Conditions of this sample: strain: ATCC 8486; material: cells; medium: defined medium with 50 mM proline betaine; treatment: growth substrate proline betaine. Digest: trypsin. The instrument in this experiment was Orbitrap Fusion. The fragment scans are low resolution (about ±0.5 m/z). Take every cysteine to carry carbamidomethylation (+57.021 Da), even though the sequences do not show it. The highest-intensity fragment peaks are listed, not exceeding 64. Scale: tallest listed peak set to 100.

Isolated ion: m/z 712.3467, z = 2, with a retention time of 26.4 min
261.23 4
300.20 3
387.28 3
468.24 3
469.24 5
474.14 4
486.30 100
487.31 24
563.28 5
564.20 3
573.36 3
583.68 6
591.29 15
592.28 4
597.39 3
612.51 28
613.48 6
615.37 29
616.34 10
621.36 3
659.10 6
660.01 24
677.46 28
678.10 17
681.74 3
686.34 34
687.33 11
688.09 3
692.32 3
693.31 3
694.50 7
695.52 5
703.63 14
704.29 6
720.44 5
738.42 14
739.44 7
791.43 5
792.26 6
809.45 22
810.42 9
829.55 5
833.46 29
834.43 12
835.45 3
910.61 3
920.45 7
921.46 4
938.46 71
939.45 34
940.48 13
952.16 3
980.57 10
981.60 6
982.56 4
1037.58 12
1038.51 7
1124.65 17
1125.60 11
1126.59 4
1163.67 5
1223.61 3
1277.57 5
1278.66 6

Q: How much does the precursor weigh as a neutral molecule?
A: 1422.679 Da, found by subtracting 1.00728 from the m/z and multiplying the difference by 2.

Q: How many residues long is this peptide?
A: Number of residues: 13.

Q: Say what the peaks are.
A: 261.23 -> y(2) +NK, 486.30 -> y(4) +PQ, 615.37 -> y(5) +E, 686.34 -> y(6) +A, 833.46 -> y(7) +F, 980.57 -> y(8) +F, 1037.58 -> y(9) +G, 1124.65 -> y(10) +S, 1223.61 -> y(11) +V, 612.51 -> y(11)++, 300.20 -> b(3) +AEV, 387.28 -> b(4) +S, 591.29 -> b(6) +GF, 738.42 -> b(7) +F, 809.45 -> b(8) +A, 938.46 -> b(9) +E, 1163.67 -> b(11) +PQ, 1277.57 -> b(12) +N, 468.24 -> y(4)-H2O, 469.24 -> y(4)-NH3, 597.39 -> y(5)-H2O, 573.36 -> b(6)-H2O, 720.44 -> b(7)-H2O, 791.43 -> b(8)-H2O, 920.45 -> b(9)-H2O, 703.63 -> parent-H2O++, 487.31 -> y(4) isotope, 592.28 -> b(6) isotope, 616.34 -> y(5) isotope, 687.33 -> y(6) isotope, 739.44 -> b(7) isotope, 810.42 -> b(8) isotope, 834.43 -> y(7) isotope, 921.46 -> b(9)-H2O isotope, 939.45 -> b(9) isotope, 981.60 -> y(8) isotope, 1038.51 -> y(9) isotope, 1125.60 -> y(10) isotope

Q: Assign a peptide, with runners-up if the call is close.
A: AEVSGFFAEPQNK
Reliability: 99%

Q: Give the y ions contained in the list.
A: y2, y4, y5, y6, y7, y8, y9, y10 and y11.